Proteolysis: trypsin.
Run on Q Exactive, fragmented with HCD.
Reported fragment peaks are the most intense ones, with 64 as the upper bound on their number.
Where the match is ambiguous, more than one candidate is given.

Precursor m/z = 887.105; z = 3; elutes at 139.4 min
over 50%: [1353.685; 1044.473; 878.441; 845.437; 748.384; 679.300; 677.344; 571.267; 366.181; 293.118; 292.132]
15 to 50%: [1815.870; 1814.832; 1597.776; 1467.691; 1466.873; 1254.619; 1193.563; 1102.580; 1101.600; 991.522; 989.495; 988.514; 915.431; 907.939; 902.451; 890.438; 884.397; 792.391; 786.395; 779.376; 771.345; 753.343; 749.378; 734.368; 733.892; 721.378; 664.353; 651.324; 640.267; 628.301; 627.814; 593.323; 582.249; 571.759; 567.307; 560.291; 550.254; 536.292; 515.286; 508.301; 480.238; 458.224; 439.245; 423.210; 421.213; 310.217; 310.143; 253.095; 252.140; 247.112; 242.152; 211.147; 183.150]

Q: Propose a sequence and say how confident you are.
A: DHLPPPEEEPLVLMC[Carbamidomethyl]GPPPMIQY
Assignment confidence: near certain, 99%
Also possible: none

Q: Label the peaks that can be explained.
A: 310.143 is y(2)+ | 651.324 is y(5)+ | 748.384 is y(6)+ | 845.437 is y(7)+ | 902.451 is y(8)+ | 253.095 is b(2)+ | 366.181 is b(3)+ | 560.291 is b(5)+ | 786.395 is b(7)+ | 915.431 is b(8)+ | 458.224 is b(8)++ | 1044.473 is b(9)+ | 571.267 is b(10)++ | 1254.619 is b(11)+ | 627.814 is b(11)++ | 1353.685 is b(12)+ | 677.344 is b(12)++ | 733.892 is b(13)++ | 1597.776 is b(14)+ | 1814.832 is b(16)+ | 907.939 is b(16)++ | 292.132 is y(2)-H2O+ | 293.118 is y(2)-NH3+ | 183.150 is internal LP-CO | 211.147 is internal LP | 242.152 is internal IQ | 310.217 is internal PLV | 421.213 is internal PPPE | 423.210 is internal PPPM | 439.245 is internal PPMI | 550.254 is internal PPPEE | 582.249 is internal PPEEE | 664.353 is internal PPPMIQ | 679.300 is internal PPPEEE

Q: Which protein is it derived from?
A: NADH-cytochrome b5 reductase 3 (CYB5R3, P00387), residues 260 to 282.

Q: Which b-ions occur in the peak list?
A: b2, b3, b5, b7, b8, b9, b10, b11, b12, b13, b14 and b16.

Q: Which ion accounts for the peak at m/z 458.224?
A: The ion b(8)++ gives the peak at m/z 458.224; it corresponds to the first 8 residues (DHLPPPEE), charge 2+.